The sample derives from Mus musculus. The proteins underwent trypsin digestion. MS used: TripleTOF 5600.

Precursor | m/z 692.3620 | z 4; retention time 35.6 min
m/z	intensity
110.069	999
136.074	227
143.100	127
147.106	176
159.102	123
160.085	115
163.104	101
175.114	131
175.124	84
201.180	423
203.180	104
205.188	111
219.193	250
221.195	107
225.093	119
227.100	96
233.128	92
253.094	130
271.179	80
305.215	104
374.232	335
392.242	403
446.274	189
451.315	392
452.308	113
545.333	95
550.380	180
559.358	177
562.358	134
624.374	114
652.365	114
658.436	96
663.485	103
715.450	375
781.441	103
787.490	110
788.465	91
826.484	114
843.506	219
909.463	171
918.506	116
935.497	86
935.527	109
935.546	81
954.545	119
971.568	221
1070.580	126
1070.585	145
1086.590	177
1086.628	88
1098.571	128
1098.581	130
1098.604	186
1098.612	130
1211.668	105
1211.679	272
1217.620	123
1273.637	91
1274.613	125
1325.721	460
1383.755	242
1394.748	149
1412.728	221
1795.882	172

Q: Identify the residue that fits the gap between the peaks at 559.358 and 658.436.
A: The separation is 99.078, consistent with valine (V) at residue mass 99.068.

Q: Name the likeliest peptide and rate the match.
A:
1. [+304.2054]-TRPEFYLNSHMDQQGVISAIR [99%]

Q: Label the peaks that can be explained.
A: {"446.274": "y4", "559.358": "y5", "658.436": "y6", "715.450": "y7", "843.506": "y8", "971.568": "y9", "1086.590": "y10", "1217.620": "y11", "562.358": "b2", "788.465": "b4", "935.527": "b5", "1098.581": "b6", "1211.668": "b7", "1325.721": "b8", "1412.728": "b9", "1795.882": "b12", "271.179": "y2-NH3", "826.484": "y8-NH3", "954.545": "y9-NH3", "545.333": "b2-NH3", "918.506": "b5-NH3", "1394.748": "b9-H2O", "110.069": "immonium H", "136.074": "immonium Y", "305.215": "whole tag"}

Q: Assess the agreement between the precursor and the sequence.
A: m/z calculated: 692.3629. Resulting error: -1.3 ppm.